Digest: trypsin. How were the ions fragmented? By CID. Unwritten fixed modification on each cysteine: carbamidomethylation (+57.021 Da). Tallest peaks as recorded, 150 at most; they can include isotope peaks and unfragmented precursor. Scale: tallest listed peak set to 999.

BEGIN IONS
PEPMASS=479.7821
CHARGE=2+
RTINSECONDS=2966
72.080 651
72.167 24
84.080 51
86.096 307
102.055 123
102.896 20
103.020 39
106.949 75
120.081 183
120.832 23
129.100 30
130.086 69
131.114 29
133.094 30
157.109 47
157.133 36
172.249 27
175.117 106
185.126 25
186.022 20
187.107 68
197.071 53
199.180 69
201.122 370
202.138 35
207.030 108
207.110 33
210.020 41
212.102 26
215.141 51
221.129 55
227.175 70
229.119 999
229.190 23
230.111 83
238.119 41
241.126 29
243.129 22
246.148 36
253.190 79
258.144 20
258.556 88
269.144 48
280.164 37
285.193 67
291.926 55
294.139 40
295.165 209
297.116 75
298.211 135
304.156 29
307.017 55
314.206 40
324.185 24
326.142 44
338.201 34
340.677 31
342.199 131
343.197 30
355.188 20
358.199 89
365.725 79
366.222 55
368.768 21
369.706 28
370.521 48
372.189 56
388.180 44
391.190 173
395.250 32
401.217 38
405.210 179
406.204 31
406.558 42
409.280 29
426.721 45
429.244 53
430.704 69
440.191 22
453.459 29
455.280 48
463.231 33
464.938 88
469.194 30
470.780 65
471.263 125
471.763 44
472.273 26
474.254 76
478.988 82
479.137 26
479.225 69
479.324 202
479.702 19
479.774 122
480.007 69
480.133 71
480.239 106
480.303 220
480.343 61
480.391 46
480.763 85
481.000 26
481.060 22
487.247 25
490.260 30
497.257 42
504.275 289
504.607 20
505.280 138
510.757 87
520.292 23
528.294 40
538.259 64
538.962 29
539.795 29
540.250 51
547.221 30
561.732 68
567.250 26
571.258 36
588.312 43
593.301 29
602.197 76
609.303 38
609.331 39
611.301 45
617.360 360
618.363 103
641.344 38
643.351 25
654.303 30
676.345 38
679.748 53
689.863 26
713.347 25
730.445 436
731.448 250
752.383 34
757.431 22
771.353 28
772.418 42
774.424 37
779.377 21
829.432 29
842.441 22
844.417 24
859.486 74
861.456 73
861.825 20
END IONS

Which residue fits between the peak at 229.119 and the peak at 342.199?
The interval measures 113.080 and matches leucine or isoleucine (L/I), residue mass 113.084.

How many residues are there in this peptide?
8 amino acid residues.

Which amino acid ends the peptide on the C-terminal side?
That is arginine (R).

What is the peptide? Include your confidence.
{"VELLVTER": "95%"}

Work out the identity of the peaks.
- 229.119: b(2)
- 72.080: imm. V
- 730.445: y(6)
- 201.122: a(2)
- 617.360: y(5)
- 86.096: imm. L/I
- 504.275: y(4)
- 731.448: y(6) 13C
- 405.210: y(3)
- 505.280: y(4) 13C
- 342.199: b(3)
- 471.263: parent-17^2
- 102.055: imm. E
- 175.117: y(1)
- 618.363: y(5) 13C
- 365.725: y(6)^2
- 859.486: y(7)
- 227.175: int LL
- 199.180: int LL-28
- 470.780: parent-18^2
- 455.280: b(4)
- 157.109: y(1)-18
- 471.763: parent-17^2 13C
- 388.180: y(3)-17
- 314.206: a(3)
- 304.156: y(2)
- 487.247: y(4)-17
- 324.185: b(3)-18

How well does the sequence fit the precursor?
Calculation gives m/z 479.7820, hence an error of +0.2 ppm.

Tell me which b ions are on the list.
b2, b3 and b4.

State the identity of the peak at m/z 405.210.
m/z 405.210 is assigned as y(3), that is, the last 3 residues (TER), charge 1+.

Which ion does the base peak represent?
That peak, m/z 229.119, is b(2): the first 2 residues (VE), charge 1+.